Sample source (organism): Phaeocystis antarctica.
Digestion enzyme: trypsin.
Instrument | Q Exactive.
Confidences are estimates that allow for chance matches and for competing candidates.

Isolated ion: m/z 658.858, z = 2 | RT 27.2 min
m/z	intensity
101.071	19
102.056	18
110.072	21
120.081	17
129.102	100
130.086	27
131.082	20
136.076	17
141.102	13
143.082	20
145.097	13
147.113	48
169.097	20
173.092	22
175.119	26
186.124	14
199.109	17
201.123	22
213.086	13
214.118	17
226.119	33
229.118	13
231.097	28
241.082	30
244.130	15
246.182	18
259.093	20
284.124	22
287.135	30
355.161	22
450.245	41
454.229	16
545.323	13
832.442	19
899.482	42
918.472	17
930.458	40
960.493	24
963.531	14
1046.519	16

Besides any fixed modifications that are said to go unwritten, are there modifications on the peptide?
No.

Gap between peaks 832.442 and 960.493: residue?
The peaks are 128.051 apart, matching glutamine (Q) with residue mass 128.059.

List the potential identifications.
#1 IDKQDATADIVK	0.99

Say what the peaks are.
147.11: y1 | 246.18: y2 | 545.32: y5 | 832.44: y8 | 960.49: y9 | 229.12: b2 | 129.10: y1-H2O | 130.09: y1-NH3 | 201.12: a2 | 101.07: imm Q

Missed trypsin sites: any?
1 missed: after K3.

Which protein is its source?
Translation initiation factor IF-2, chloroplastic (PANT1444_LOCUS15915, A0A7S0F1A9), residues 407 to 418.

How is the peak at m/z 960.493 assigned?
At m/z 960.493 the ion is y9, which denotes the last 9 residues (QDATADIVK), charge 1+.

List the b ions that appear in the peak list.
b2.